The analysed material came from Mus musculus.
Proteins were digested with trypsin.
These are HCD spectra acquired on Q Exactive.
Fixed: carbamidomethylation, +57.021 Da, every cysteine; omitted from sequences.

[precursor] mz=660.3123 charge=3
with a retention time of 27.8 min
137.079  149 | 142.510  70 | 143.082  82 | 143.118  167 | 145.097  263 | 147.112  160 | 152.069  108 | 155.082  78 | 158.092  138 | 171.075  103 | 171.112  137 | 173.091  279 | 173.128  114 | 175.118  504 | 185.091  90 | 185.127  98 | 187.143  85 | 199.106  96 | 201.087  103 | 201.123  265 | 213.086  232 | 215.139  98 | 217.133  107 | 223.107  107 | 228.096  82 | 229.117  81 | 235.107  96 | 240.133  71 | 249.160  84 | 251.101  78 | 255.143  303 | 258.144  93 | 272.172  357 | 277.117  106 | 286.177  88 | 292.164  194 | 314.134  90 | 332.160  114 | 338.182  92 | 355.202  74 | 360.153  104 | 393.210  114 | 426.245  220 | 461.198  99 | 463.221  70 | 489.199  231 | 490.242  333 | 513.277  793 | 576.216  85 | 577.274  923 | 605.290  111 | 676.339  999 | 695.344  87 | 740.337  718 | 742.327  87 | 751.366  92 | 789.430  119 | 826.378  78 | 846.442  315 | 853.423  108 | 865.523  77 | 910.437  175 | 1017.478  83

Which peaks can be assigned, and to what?
175.118 -> y1 +R, 272.172 -> y2 +P, 490.242 -> y4 +AM[+15.9949], 577.274 -> y5 +S, 740.337 -> y6 +Y, 853.423 -> y7 +L, 910.437 -> y8 +G, 292.164 -> b2 +YK, 393.210 -> b3 +T, 605.290 -> b5 +PD, 158.092 -> y1-NH3, 255.143 -> y2-NH3, 426.245 -> y4-CH4SO, 513.277 -> y5-CH4SO, 676.339 -> y6-CH4SO, 846.442 -> y8-CH4SO, 314.134 -> int. TPD, 360.153 -> int. PDF, 461.198 -> int. TPDF, 489.199 -> int. PDFE

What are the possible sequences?
YKTPDFESTGLYSAM[+15.9949]PR, 99%

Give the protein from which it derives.
Glycine amidinotransferase, mitochondrial (Gatm, Q9D964), residues 153 to 169.

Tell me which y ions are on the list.
y1, y2, y4, y5, y6, y7 and y8.

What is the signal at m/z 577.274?
What appears at m/z 577.274 is y5, namely the last 5 residues (SAMPR), charge 1+.